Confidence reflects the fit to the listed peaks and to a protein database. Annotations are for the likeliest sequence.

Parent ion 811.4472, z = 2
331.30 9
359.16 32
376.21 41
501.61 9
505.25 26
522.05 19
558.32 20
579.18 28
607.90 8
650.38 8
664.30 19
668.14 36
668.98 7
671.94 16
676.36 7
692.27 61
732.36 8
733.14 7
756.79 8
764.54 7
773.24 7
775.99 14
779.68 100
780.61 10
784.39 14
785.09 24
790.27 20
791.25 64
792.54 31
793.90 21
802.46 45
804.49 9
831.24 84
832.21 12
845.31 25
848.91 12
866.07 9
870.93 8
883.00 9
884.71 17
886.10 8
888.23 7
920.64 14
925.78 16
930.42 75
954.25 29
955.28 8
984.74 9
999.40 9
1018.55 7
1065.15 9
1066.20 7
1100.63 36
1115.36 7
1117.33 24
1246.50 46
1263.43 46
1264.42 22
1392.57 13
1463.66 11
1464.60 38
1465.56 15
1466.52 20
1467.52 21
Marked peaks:
mz,ion
331.30,a1
359.16,b1
376.21,y1
505.25,y2
522.05,b2
579.18,b3
650.38,y3-H2O
664.30,a4
668.14,y3
668.98,y3 iso1
692.27,b4
773.24,b5-H2O
791.25,b5
802.46,p-H2O^2
831.24,y4
832.21,y4 iso1
930.42,y5
954.25,b6
955.28,b6 iso1
1100.63,y7
1117.33,b7
1246.50,b8
1263.43,y8
1264.42,y8 iso1
Best candidate: (tmt)-EYGIVYYEK(tmt)
Probability: 99%
Lower-ranked matches: n/a
Molecular formula: C72[13C]8H118N12[15N]2O21
Monoisotopic mass: 1620.8805 Da
Precursor error: -0.4 ppm
Backbone bonds with an ion: 8 of 8
Species: Mus musculus
Measured neutral mass: 1620.880 Da
Stretches of unproven order: none

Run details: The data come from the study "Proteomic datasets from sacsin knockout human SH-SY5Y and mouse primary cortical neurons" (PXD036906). Species sampled: Mus musculus. The study asks how loss of sacsin, the protein mutated in the inherited cerebellar ataxia ARSACS, causes cellular deficits. Sacsin knockout and wild type human SH-SY5Y cells and mouse primary cortical neurons were profiled by proteome, phosphoproteome, kinome and surfaceome analyses. The single run here is a TMT-multiplexed primary neuron proteome search result that combines both genotypes. Protein cleavage by trypsin. Method used for fragmentation: CID. The fragment scans are low resolution (about ±0.5 m/z).